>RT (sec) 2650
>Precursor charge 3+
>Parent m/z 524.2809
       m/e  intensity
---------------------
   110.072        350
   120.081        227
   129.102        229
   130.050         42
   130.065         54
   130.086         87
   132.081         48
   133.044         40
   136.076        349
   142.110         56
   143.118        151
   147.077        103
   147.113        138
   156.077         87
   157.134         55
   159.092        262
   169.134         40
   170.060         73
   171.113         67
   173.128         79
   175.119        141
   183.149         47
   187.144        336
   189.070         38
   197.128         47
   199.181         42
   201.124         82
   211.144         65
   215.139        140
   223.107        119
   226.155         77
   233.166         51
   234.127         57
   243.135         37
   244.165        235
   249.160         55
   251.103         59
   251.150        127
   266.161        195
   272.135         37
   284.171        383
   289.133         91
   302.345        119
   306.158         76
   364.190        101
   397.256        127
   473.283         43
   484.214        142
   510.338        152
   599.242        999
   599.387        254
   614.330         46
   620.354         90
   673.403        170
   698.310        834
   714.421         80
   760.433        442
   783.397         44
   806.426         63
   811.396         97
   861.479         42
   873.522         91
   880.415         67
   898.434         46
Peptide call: DRPDDVLSYLIHK (confidence 99%)
Formula: C70H111N19O22
Monoisotopic mass: 1569.8151 Da
Observed mass: 1569.821 Da
Marked peaks:
H immonium 110.072
y1-H2O 129.102
y1-NH3 130.086
Y immonium 136.076
y1 147.113
internal-LS-CO 173.128
internal-LS 201.124
internal-SY-CO 223.107
internal-SY 251.103
internal-IH 251.150
y2-H2O 266.161
b2 272.135
y2 284.171
y3 397.256
b4 484.214
y4 510.338
b5 599.242
y5 673.403
b6 698.310
y6 760.433
a7 783.397
b7 811.396
y7 873.522
b8-H2O 880.415
b8 898.434

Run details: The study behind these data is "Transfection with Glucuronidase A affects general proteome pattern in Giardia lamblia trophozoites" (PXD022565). Organism: Giardia duodenalis assemblage B. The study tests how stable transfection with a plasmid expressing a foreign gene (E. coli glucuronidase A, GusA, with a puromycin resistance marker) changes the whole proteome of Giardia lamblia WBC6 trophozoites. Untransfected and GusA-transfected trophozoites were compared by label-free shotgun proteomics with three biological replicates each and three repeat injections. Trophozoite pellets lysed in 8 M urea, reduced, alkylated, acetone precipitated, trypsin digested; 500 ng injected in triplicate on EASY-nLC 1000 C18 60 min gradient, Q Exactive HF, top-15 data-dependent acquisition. Enzymatic digestion was performed using trypsin. Setup: Q Exactive HF, HCD.